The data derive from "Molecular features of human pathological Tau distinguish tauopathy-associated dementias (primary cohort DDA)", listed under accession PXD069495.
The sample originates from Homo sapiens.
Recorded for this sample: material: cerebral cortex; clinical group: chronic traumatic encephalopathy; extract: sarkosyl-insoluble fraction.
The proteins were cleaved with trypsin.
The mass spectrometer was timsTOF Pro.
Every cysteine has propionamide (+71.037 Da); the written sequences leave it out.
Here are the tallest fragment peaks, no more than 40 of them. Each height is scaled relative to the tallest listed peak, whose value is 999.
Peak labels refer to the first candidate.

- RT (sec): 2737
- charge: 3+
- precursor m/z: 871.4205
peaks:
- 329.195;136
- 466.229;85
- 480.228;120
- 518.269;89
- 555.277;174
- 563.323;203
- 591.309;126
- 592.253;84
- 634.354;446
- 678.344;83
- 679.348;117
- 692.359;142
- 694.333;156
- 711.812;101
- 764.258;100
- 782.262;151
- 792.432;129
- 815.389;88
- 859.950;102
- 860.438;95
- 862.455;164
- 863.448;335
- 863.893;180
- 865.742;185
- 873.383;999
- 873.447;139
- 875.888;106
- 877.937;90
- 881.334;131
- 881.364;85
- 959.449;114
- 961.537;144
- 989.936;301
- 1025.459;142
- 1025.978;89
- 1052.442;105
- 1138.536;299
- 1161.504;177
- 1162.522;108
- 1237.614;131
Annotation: 591.31 [y5]; 678.34 [y6 +S]; 815.39 [y7 +H]; 959.45 [y9 +SG]; 480.23 [y9²⁺]; 1161.50 [y11 +SD]; 711.81 [y13²⁺ +NF]; 989.94 [y19²⁺]; 1025.46 [y20²⁺ +A]; 563.32 [b5]; 634.35 [b6 +A]; 865.74 [prec-NH3³⁺]
Rank 1: KGYTLAPSGTVDNFSDSGHSEISSR, 0.90
Mods: none | Explained intensity: 31% | Bond coverage: 8 of 24 | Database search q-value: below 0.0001 | Protein's organism: Homo sapiens | Precursor neutral mass: 2611.240 Da
Probably co-isolated: M(+15.99)DENEFVAVTSTNAAK (2+, m/z 871.90): 692.36 [y7]; 782.26 [b6]; 862.46 [y9]; 881.33 [b7]